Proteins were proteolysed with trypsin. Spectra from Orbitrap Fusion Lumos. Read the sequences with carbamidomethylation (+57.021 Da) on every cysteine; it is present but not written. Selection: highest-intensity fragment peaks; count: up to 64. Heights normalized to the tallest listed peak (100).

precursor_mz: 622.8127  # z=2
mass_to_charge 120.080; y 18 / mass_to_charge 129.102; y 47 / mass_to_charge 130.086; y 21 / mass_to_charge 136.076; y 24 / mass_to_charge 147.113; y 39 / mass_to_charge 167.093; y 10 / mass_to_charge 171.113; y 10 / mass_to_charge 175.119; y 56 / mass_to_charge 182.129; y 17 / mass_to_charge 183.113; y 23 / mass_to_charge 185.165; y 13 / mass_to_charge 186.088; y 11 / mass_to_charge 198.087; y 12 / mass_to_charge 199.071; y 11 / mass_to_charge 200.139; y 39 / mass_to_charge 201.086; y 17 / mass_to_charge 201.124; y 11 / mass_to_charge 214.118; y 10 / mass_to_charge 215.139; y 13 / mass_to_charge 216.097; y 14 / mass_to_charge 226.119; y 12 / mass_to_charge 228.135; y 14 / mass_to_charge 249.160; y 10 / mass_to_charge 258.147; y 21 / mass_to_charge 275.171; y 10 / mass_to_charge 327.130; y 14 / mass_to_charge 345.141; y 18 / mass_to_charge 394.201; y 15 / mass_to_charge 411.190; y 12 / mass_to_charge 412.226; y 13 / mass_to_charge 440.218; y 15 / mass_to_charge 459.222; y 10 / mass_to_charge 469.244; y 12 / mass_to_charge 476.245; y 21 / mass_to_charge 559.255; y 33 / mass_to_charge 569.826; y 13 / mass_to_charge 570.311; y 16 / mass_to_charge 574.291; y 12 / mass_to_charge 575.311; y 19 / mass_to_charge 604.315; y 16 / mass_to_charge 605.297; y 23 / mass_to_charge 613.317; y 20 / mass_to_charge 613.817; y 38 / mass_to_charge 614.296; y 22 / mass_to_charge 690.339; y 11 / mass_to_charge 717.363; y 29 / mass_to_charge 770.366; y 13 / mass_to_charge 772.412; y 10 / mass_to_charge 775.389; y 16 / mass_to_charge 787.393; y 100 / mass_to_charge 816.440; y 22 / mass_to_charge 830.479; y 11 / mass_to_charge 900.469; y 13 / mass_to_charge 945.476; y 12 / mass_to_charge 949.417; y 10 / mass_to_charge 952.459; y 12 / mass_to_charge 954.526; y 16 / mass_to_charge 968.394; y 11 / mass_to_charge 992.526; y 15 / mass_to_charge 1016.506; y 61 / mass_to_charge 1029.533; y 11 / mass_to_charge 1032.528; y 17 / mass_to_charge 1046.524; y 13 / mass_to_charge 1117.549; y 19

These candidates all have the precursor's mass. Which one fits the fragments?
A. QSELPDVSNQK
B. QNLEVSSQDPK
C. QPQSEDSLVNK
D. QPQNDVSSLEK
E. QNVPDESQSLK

A, peptide QSELPDVSNQK. Matched b and y fragment ions: 11 for A, 2 for B, 2 for C, 2 for D and 1 for E.

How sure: near certain
Identified fragments: 147.113 y1 | 275.171 y2 | 476.245 y4 | 575.311 y5 | 690.339 y6 | 787.393 y7 | 394.201 y7^2+ | 900.469 y8 | 1029.533 y9 | 216.097 b2 | 345.141 b3 | 129.102 y1-18 | 130.086 y1-17 | 258.147 y2-17 | 459.222 y4-17 | 770.366 y7-17 | 198.087 b2-18 | 199.071 b2-17 | 327.130 b3-18 | 440.218 b4-18 | 614.296 parent-17^2+